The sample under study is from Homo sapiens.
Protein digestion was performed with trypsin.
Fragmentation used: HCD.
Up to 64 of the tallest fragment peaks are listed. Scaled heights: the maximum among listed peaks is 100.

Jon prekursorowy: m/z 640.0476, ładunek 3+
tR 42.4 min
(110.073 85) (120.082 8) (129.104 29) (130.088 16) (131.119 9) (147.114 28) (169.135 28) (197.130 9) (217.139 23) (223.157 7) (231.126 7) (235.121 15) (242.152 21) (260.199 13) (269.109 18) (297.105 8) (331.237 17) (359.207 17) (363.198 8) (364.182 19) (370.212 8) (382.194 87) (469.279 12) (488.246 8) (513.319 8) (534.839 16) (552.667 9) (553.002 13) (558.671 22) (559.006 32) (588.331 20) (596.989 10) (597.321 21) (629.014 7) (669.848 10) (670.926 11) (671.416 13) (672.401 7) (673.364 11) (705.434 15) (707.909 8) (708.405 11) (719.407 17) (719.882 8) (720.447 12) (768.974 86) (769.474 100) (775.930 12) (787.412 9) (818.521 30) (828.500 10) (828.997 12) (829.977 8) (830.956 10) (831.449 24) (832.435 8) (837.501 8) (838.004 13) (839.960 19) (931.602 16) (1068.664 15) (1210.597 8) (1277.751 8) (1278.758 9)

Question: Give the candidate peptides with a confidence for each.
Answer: IMHPVSGKHILQFVAIK, probability 0.99

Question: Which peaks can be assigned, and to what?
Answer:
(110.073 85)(immonium H) (120.082 8)(immonium F) (129.104 29)(y1-H2O) (130.088 16)(y1-NH3) (131.119 9)(n/a) (147.114 28)(y1) (169.135 28)(internal-PV-CO) (197.130 9)(internal-PV) (217.139 23)(a2) (223.157 7)(n/a) (231.126 7)(n/a) (235.121 15)(internal-HP) (242.152 21)(internal-LQ) (260.199 13)(y2) (269.109 18)(internal-MH) (297.105 8)(n/a) (331.237 17)(y3) (359.207 17)(n/a) (363.198 8)(n/a) (364.182 19)(b3-H2O) (370.212 8)(n/a) (382.194 87)(b3) (469.279 12)(internal-PVSGK) (488.246 8)(n/a) (513.319 8)(n/a) (534.839 16)(y9^2) (552.667 9)(n/a) (553.002 13)(n/a) (558.671 22)(y15^3) (559.006 32)(y15^3 isotope) (588.331 20)(n/a) (596.989 10)(n/a) (597.321 21)(n/a) (629.014 7)(n/a) (669.848 10)(n/a) (670.926 11)(n/a) (671.416 13)(n/a) (672.401 7)(n/a) (673.364 11)(n/a) (705.434 15)(y6) (707.909 8)(n/a) (708.405 11)(n/a) (719.407 17)(n/a) (719.882 8)(n/a) (720.447 12)(y13^2) (768.974 86)(y14^2) (769.474 100)(y14^2 isotope) (775.930 12)(n/a) (787.412 9)(n/a) (818.521 30)(y7) (828.500 10)(y15-H2O^2) (828.997 12)(y15-NH3^2) (829.977 8)(b15^2) (830.956 10)(n/a) (831.449 24)(n/a) (832.435 8)(n/a) (837.501 8)(y15^2) (838.004 13)(y15^2 isotope) (839.960 19)(n/a) (931.602 16)(y8) (1068.664 15)(y9) (1210.597 8)(n/a) (1277.751 8)(n/a) (1278.758 9)(n/a)